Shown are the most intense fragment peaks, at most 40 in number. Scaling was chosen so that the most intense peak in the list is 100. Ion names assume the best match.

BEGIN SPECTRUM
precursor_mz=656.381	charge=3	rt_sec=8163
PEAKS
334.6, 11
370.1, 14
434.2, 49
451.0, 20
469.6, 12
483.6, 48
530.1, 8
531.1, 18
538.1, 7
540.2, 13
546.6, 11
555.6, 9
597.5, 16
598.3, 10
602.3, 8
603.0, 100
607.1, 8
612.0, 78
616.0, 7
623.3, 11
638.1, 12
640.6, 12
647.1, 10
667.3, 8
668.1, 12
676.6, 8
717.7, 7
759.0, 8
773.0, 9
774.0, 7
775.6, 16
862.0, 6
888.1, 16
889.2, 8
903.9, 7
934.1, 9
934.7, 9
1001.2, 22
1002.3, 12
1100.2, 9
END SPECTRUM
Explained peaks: 530.1 y4, 773.0 y6 +NE, 888.1 y7 +D, 1001.2 y8 +L, 1100.2 y9 +V, 531.1 b2 +(tmtpro)-LI, 668.1 b3 +H, 334.6 b3^2, 370.1 b4^2 +A, 434.2 b5^2 +Q, 483.6 b6^2 +V, 540.2 b7^2 +L, 597.5 b8^2 +D, 775.6 b11^2 or y13^2, 889.2 y7 iso1, 1002.3 y8 iso1
Potential peptides: {"(tmtpro)-LIHAQVLDNELIER": 0.99}
Formula: C81[13C]7H148N22[15N]2O26
Monoisotopic mass: 1966.1172 Da
Intensity explained: 42%
Bonds covered: 8 of 13
Measured neutral mass: 1966.121 Da

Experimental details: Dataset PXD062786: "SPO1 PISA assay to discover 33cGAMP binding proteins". The material is from Bacillus phage SPO1. The sample: material: phage-infected cell lysate; extract: soluble protein after heat treatment (PISA); multiplexed conditions: buffer control, 3′3′-cGAMP 200 µM, 3′3′-cGG 200 µM; heat gradient 48–58 °C. Protease for the digest: trypsin. Acquisition details: instrument Orbitrap Eclipse, fragmentation CID. Low-resolution MS/MS; allow 0.5 m/z on fragment masses.